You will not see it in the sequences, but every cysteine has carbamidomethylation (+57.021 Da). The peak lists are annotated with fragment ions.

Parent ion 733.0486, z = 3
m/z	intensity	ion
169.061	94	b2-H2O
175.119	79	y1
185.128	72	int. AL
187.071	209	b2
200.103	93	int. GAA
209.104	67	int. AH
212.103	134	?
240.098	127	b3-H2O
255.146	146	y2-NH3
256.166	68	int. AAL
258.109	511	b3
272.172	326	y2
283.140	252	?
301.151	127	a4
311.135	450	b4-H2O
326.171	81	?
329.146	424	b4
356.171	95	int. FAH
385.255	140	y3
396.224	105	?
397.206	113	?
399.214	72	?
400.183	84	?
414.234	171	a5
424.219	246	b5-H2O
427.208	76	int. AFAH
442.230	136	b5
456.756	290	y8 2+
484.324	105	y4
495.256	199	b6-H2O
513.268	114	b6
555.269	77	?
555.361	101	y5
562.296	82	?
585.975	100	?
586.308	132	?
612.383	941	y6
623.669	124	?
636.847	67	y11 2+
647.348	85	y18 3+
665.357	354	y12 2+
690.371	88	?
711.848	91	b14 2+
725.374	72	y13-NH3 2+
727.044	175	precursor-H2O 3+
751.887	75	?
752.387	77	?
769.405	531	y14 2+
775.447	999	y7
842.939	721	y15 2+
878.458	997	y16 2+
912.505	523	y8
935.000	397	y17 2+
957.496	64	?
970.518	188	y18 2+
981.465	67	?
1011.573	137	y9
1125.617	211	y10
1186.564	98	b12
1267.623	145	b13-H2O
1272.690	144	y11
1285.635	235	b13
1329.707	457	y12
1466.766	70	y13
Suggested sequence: EGAALAFAHGFNVHYGAVIPR
How sure: 0.99
Molecular formula: C102H149N29O26; Precursor mass error: +0.5 ppm; Intensity explained: 88%; Backbone bonds with an ion: 19 of 20; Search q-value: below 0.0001; Source protein: Ketol-acid reductoisomerase (NADP(+)) (ilvC, Q0KCU2); Position in protein: 99-119; Measured neutral mass: 2196.124 Da; Stretches of unproven order: E1-G2

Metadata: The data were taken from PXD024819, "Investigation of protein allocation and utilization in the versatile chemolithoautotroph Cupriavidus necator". Species: Cupriavidus necator H16. Sample details: strain: H16 (DSM 428); genome: GCA_000009285.2; material: whole cells; setting: chemostat steady state; medium: minimal medium, ammonium limitation (fructose carbon source); dilution rate: 0.20 per hour. Protease: trypsin. MS/MS on Q Exactive HF, fragmentation by HCD.